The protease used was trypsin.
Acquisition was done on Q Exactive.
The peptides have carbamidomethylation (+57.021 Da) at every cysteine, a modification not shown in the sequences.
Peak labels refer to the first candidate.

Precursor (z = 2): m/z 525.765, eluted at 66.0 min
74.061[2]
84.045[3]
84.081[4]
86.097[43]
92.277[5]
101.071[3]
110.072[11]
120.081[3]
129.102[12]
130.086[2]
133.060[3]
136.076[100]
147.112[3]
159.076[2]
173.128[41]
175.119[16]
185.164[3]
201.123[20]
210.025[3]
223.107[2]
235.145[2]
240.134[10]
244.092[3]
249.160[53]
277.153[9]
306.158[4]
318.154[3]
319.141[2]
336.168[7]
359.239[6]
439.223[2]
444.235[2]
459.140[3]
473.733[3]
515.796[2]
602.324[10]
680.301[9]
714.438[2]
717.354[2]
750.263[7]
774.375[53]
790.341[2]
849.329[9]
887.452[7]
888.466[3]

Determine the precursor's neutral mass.
1049.515 Da, found by subtracting 1.00728 from the m/z and multiplying the difference by 2.

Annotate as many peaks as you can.
175.119 is y1, 359.239 is y3, 602.324 is y5, 717.354 is y6, 774.375 is y7, 887.452 is y8, 444.235 is y8²⁺, 277.153 is b2, 249.160 is a2, 244.092 is int. DQ, 84.045 is imm Q-NH3, 86.097 is imm L/I, 101.071 is imm Q, 136.076 is imm Y

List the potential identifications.
YLGDQDAIR
Certainty: 99%